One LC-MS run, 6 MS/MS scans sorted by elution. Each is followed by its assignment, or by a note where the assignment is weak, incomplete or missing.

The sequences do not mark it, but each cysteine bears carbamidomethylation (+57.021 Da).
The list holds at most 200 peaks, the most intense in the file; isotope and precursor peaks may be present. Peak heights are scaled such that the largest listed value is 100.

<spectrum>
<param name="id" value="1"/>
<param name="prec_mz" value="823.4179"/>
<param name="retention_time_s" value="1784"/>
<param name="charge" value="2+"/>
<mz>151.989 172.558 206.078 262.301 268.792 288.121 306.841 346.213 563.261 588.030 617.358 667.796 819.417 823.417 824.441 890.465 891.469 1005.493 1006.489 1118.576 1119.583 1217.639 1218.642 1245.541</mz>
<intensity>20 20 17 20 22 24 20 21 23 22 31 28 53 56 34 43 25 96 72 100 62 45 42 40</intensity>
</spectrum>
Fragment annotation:
ion	m/z
y7	617.358
y9 +SN(+0.98)	819.417
y10 +A	890.465
y11 +D	1005.493
y12 +L	1118.576
y13 +V	1217.639
prec 2+	823.417
y10 13C	891.469
y11 13C	1006.489
y12 13C	1119.583
y13 13C	1218.642
ID: LAN(+0.98)EVLDASN(+0.98)GVGASVK, leaning, 80%

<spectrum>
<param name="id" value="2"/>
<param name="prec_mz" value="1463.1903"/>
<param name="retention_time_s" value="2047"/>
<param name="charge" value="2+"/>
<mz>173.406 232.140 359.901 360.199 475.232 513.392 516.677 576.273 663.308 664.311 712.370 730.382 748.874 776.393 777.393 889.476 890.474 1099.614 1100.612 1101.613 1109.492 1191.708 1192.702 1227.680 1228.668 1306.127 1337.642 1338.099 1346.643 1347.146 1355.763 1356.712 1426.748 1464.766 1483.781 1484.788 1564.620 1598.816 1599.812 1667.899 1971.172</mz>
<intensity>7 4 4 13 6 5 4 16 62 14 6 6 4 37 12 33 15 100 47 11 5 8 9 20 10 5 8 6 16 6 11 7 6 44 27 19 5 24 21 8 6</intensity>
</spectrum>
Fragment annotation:
ion	m/z
y2 +GR	232.140
y3 +Q	360.199
y4 +D	475.232
y5 +T	576.273
y6 +S	663.308
y7 +L	776.393
y8 +L	889.476
y10 +PI	1099.614
y11 +Q	1227.680
y13 +AQ	1426.748
y14 +G	1483.781
y15 +N(+0.98)	1598.816
b10	1109.492
y25-NH3 2+	1337.642
b7-H2O	730.382
y6 13C	664.311
y7 13C	777.393
y8 13C	890.474
y10 13C	1100.612
y10 13C2	1101.613
y14 13C	1484.788
y15 13C	1599.812
ID: FSPTTTLSNCAM(+15.99)N(+0.98)GAQQPILLSTDQGR, fairly confident, 90%

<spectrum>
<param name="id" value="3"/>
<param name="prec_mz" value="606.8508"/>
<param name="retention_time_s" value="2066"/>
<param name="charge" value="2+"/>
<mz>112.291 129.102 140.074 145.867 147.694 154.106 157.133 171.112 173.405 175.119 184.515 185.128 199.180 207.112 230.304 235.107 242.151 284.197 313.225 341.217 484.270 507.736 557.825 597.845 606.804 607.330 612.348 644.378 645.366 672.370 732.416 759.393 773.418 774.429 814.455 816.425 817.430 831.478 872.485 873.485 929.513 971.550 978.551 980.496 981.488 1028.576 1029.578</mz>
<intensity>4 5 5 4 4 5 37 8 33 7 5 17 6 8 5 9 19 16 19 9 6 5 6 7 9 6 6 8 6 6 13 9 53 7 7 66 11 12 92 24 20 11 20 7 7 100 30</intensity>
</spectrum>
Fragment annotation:
ion	m/z
y1 +R	175.119
y5	644.378
y6 +Q(+0.98)	773.418
y7 +V	872.485
y8 +V	971.550
y9 +G	1028.576
b2 +AI	185.128
b3 +G	242.151
b4 +V	341.217
a2	157.133
a4	313.225
prec-H2O 2+	597.845
internal-IG	171.112
y6 13C	774.429
y7 13C	873.485
y9 13C	1029.578
ID: AIGVVQ(+0.98)DLIQR, leaning, 70%; or AIGVVQDLIQ(+0.98)R, doubtful, 25%
The site of the modification is ambiguous.

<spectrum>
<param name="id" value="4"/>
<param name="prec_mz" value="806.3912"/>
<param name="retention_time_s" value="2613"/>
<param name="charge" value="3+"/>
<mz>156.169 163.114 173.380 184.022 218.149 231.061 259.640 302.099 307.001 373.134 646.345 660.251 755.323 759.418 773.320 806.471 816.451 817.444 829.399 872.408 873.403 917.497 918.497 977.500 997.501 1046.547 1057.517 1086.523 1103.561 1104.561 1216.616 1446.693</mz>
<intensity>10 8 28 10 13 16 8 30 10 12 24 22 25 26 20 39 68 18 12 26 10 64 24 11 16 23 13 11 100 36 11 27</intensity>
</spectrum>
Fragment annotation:
ion	m/z
y2 +AK	218.149
y6	646.345
y7 +L	759.418
y8 +G	816.451
y9 +T	917.497
y10 +E	1046.547
y11 +G	1103.561
y14 +DDL	1446.693
b2 +DD	231.061
b3 +A	302.099
b4 +A	373.134
b7 +ADT	660.251
b8 +I	773.320
b9 +V	872.408
y11-NH3	1086.523
b8-H2O	755.323
y9 13C	918.497
y11 13C	1104.561
ID: DDAAADTIVVDDLGETGLEDAIAK, confident, 99%
Specificity: one end was not made by the enzyme

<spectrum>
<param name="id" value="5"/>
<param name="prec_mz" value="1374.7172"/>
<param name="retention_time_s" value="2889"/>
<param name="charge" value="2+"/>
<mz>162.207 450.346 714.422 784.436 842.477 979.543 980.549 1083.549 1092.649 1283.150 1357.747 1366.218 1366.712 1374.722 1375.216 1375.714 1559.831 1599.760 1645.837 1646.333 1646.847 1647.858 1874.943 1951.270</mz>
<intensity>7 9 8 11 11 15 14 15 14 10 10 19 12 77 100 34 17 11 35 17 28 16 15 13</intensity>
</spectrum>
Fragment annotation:
ion	m/z
y6	714.422
y7 +Q	842.477
y8 +H	979.543
y14	1645.837
y8 13C	980.549
y14 13C	1646.847
y14 13C2	1647.858
ID: ALGIENLYDISAMTYLHQLNQALR selected as M+1, tentative, 60%

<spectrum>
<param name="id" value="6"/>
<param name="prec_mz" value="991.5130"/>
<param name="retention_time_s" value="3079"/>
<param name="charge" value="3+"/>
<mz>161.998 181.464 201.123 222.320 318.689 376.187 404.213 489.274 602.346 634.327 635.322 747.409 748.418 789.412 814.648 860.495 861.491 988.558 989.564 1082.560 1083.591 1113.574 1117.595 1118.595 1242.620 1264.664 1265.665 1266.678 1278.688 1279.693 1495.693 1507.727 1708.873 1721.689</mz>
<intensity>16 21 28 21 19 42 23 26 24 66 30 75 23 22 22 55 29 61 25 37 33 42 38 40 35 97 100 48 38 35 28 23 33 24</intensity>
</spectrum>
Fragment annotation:
ion	m/z
y4	404.213
y6 +MV	634.327
y7 +I	747.409
y8 +L	860.495
y9 +Q	988.558
y10 +E	1117.595
y11 +F	1264.664
b3 +DIF	376.187
b4 +L	489.274
b5 +L	602.346
b10	1082.560
b12 +PV	1278.688
b14 +ND	1507.727
a2	201.123
y7 13C	748.418
y8 13C	861.491
y9 13C	989.564
y10 13C	1118.595
y11 13C	1265.665
y11 13C2	1266.678
b12 13C	1279.693
ID: DIFLLQSHAGPVNDSIFEQLIMVDAAK selected as M+1, fairly confident, 95%; or DIFLLQSHAGPVN(+0.98)DSIFEQLIMVDAAK, doubtful, 5%
Deamidation and a 13C precursor both add about 1 Da.

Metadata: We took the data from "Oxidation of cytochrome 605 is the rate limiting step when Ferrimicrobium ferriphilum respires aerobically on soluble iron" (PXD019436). The biological material was derived from Ferrimicrobium acidiphilum DSM 19497. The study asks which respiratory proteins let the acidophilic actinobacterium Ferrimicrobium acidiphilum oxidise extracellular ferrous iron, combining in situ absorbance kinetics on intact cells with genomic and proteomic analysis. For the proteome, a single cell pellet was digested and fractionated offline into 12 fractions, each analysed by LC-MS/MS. Sample details: strain: DSM 19497; material: cells. Enzymatic digestion was performed using trypsin. Instrument: Orbitrap Fusion; fragmentation: HCD.